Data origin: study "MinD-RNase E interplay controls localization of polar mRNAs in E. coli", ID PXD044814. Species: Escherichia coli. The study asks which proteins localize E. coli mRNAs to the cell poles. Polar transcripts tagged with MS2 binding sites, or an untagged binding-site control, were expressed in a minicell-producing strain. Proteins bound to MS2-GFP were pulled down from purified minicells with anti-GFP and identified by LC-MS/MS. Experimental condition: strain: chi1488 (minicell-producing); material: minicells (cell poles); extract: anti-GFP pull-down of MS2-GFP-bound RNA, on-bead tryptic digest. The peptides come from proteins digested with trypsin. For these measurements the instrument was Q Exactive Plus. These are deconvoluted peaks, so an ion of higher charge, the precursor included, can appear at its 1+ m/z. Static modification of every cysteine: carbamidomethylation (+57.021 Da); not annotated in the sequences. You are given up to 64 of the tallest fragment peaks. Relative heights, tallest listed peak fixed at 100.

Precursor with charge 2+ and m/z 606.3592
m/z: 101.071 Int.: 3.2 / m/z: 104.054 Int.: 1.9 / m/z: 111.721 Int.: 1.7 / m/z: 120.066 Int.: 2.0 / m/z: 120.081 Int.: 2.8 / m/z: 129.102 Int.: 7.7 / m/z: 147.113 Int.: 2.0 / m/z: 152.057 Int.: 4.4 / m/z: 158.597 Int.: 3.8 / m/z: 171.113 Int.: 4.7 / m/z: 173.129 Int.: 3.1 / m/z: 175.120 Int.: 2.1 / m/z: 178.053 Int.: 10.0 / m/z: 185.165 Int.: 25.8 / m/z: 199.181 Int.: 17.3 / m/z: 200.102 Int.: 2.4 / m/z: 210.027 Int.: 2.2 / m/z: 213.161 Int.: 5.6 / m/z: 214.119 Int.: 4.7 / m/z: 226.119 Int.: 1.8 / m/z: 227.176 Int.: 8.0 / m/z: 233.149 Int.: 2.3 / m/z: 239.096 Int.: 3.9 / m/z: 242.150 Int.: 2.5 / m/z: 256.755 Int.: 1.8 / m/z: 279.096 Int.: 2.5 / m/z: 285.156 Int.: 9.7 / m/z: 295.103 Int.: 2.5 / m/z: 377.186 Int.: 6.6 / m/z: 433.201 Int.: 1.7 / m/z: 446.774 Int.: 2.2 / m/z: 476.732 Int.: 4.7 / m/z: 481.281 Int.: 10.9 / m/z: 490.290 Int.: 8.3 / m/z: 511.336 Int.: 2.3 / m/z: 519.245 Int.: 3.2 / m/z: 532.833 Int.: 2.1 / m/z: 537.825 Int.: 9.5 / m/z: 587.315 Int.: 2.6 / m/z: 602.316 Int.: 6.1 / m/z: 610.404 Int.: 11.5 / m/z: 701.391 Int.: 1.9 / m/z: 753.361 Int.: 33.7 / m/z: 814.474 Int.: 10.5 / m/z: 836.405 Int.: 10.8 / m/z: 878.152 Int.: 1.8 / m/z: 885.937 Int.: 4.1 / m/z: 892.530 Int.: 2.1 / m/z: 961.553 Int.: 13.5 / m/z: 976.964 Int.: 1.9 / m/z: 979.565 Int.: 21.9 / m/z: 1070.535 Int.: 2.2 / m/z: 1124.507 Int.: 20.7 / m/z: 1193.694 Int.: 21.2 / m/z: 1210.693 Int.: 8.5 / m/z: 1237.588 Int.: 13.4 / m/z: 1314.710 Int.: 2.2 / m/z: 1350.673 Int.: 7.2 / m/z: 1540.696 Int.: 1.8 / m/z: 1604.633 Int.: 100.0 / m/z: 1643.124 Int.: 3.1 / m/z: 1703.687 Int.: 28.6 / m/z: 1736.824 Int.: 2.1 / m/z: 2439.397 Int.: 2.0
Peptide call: [Acetyl]-KNIAAVGVLER
Posterior probability: 50%
Alternative assignments: K[Acetyl]NIAAVGVLER (confidence 35%)
The doubt is over which residue is modified.
Protein: Phage DNA replication protein (ECs_2275, Q8XAD9); Organism: Escherichia coli
Fragment ions for the first candidate: 171.113: b1, 175.120: y1, 285.156: b2, 814.474: y8